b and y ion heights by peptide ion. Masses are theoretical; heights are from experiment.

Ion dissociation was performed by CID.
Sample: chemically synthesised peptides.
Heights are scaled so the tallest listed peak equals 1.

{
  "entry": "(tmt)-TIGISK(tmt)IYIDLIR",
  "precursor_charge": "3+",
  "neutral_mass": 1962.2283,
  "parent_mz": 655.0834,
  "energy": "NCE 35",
  "peaks": {"905.545": [0.23, "y(7)"],"895.066": [0.26, "b(12) 2+"],"838.524": [0.23, "b(11) 2+"],"817.016": [0.16, "y(12) 2+"],"792.461": [0.07, "y(6)"],"781.982": [1.00, "b(10) 2+"],"760.474": [0.19, "y(11) 2+"],"731.963": [0.03, "y(10) 2+"],"724.468": [0.10, "b(9) 2+"],"701.440": [0.03, "b(5)"],"675.421": [0.05, "y(9) 2+"],"667.926": [0.14, "b(8) 2+"],"631.905": [0.10, "y(8) 2+"],"629.398": [0.10, "y(5)"],"614.407": [0.12, "b(4)"],"586.394": [0.22, "b(7) 2+"],"529.852": [0.14, "b(6) 2+"],"516.314": [0.05, "y(4)"],"501.323": [0.08, "b(3)"],"453.276": [0.01, "y(7) 2+"],"444.302": [0.08, "b(2)"],"401.287": [0.54, "y(3)"],"331.218": [0.06, "b(1)"],"315.203": [0.01, "y(5) 2+"],"288.203": [0.02, "y(2)"]}
}

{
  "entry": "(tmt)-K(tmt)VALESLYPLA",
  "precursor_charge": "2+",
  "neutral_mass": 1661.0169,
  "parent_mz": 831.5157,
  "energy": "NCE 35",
  "peaks": {"1362.840": [0.30, "b(8)"],"1199.776": [0.09, "b(7)"],"1086.692": [0.02, "b(6)"],"999.660": [0.03, "b(5)"],"870.618": [0.02, "b(4)"],"786.992": [0.21, "b(10) 2+"],"757.534": [0.01, "b(3)"],"730.450": [0.11, "b(9) 2+"],"681.924": [1.00, "b(8) 2+"],"600.392": [0.48, "b(7) 2+"],"543.850": [0.13, "b(6) 2+"],"500.334": [0.06, "b(5) 2+"],"463.255": [0.04, "y(4)"],"300.192": [0.06, "y(3)"]}
}

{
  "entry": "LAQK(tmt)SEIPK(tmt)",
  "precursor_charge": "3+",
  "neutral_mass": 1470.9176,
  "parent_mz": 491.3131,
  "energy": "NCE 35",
  "peaks": {"999.604": [0.02, "b(7)"],"886.520": [0.03, "b(6)"],"802.487": [0.02, "y(5)"],"715.455": [0.02, "y(4)"],"670.445": [0.02, "b(4)"],"644.405": [0.02, "y(7) 2+"],"586.413": [0.24, "y(3)"],"580.376": [0.02, "y(6) 2+"],"548.832": [0.02, "b(8) 2+"],"500.305": [0.43, "b(7) 2+"],"473.328": [1.00, "y(2)"],"443.763": [0.33, "b(6) 2+"],"379.242": [0.02, "b(5) 2+"],"376.276": [0.06, "y(1)"],"335.726": [0.05, "b(4) 2+"],"313.187": [0.03, "b(3)"],"293.710": [0.04, "y(3) 2+"],"237.168": [0.09, "y(2) 2+"],"185.128": [0.01, "b(2)"]}
}

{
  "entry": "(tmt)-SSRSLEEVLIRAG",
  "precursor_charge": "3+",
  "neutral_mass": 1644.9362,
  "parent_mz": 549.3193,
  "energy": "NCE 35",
  "peaks": {"1086.615": [0.07, "y(10)"],"999.583": [0.04, "y(9)"],"886.499": [0.18, "y(8)"],"760.451": [0.04, "b(5)"],"757.457": [0.36, "y(7)"],"672.390": [0.46, "b(10) 2+"],"665.378": [0.07, "y(12) 2+"],"628.414": [0.43, "y(6)"],"621.862": [0.04, "y(11) 2+"],"615.848": [0.93, "b(9) 2+"],"560.335": [0.07, "b(3)"],"559.306": [0.36, "b(8) 2+"],"529.346": [0.54, "y(5)"],"509.772": [0.57, "b(7) 2+"],"500.295": [1.00, "y(9) 2+"],"445.251": [0.32, "b(6) 2+"],"443.753": [0.07, "y(8) 2+"],"416.262": [0.21, "y(4)"],"404.234": [0.07, "b(2)"],"380.729": [0.11, "b(5) 2+"],"379.232": [0.29, "y(7) 2+"],"324.187": [0.07, "b(4) 2+"],"303.178": [0.07, "y(3)"],"280.671": [0.14, "b(3) 2+"]}
}

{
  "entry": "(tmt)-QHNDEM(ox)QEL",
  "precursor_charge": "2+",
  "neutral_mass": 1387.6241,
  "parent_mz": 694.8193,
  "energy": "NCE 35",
  "peaks": {"1128.494": [0.01, "b(7)"],"1031.410": [0.01, "y(8)"],"1000.436": [0.09, "b(6)"],"853.400": [0.08, "b(5)"],"724.358": [0.07, "b(4)"],"665.281": [0.01, "y(5)"],"629.272": [1.00, "b(8) 2+"],"609.331": [0.03, "b(3)"],"564.751": [0.31, "b(7) 2+"],"536.238": [0.02, "y(4)"],"516.209": [0.02, "y(8) 2+"],"500.721": [0.09, "b(6) 2+"],"495.288": [0.04, "b(2)"],"427.204": [0.02, "b(5) 2+"],"389.203": [0.01, "y(3)"],"358.229": [0.02, "b(1)"]}
}

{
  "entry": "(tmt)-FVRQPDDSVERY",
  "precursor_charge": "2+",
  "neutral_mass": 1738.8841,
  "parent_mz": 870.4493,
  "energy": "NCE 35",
  "peaks": {"1402.716": [0.06, "b(10)"],"1108.491": [0.01, "y(9)"],"1087.573": [0.43, "b(7)"],"980.432": [0.04, "y(8)"],"972.546": [0.33, "b(6)"],"779.912": [1.00, "b(11) 2+"],"768.352": [0.29, "y(6)"],"760.467": [0.03, "b(4)"],"701.862": [0.03, "b(10) 2+"],"653.325": [0.42, "y(5)"],"637.341": [0.01, "b(9) 2+"],"632.408": [0.05, "b(3)"],"544.290": [0.03, "b(7) 2+"],"490.720": [0.04, "y(8) 2+"],"486.777": [0.03, "b(6) 2+"],"476.307": [0.02, "b(2)"],"377.239": [0.02, "b(1)"],"338.182": [0.04, "y(2)"]}
}

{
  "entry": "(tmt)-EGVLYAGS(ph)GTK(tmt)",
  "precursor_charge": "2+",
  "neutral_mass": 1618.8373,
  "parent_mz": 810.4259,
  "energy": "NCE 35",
  "peaks": {"1261.639": [0.14, "y(10)"],"1244.576": [0.27, "b(10)"],"1143.528": [0.02, "b(9)"],"1105.549": [0.17, "y(8)"],"1086.507": [0.01, "b(8)"],"992.465": [0.27, "y(7)"],"919.509": [0.41, "b(7)"],"862.487": [0.43, "b(6)"],"829.402": [0.19, "y(6)"],"791.450": [0.71, "b(5)"],"758.365": [0.13, "y(5)"],"701.343": [0.35, "y(4)"],"631.323": [0.05, "y(10) 2+"],"628.387": [0.66, "b(4)"],"602.812": [0.07, "y(9) 2+"],"553.278": [0.03, "y(8) 2+"],"534.345": [1.00, "y(3)"],"515.303": [0.47, "b(3)"],"496.736": [0.05, "y(7) 2+"],"477.323": [0.09, "y(2)"],"416.234": [0.15, "b(2)"],"415.205": [0.17, "y(6) 2+"],"379.686": [0.04, "y(5) 2+"],"376.276": [0.91, "y(1)"],"359.213": [0.28, "b(1)"]}
}